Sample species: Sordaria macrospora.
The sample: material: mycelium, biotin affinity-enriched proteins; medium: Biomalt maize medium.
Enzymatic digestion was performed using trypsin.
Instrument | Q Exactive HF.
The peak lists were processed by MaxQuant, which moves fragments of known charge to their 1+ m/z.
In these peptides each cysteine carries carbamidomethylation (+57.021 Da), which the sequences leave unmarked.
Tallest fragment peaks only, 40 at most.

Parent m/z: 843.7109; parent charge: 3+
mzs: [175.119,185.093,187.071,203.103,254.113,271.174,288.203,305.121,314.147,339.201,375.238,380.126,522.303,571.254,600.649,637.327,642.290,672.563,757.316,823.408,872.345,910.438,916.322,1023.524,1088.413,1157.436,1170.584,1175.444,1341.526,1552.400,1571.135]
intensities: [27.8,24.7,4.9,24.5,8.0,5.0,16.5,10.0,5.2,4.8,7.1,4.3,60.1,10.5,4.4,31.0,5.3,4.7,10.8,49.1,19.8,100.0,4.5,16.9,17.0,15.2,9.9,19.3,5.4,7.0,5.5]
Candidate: [+27.9949]-IEYHADDTDSPSFLSWDFSLR
Confidence in the match: likely, 75%
Also possible: none
Measured neutral mass: 2528.111 Da
Fragment assignments: y7 = 910.438 | y4 = 522.303 | y6 = 823.408 | y5 = 637.327 | y1 = 175.119 | internal-SP = 185.093 | b7 = 872.345 | b10 = 1175.444 | b9 = 1088.413 | y8 = 1023.524 | y2 = 288.203 | b10-H2O = 1157.436 | b6 = 757.316 | b4 = 571.254 | y9 = 1170.584 | y3 = 375.238 | b12-H2O = 1341.526 | b5 = 642.290 | y2-NH3 = 271.174 | internal-AD = 187.071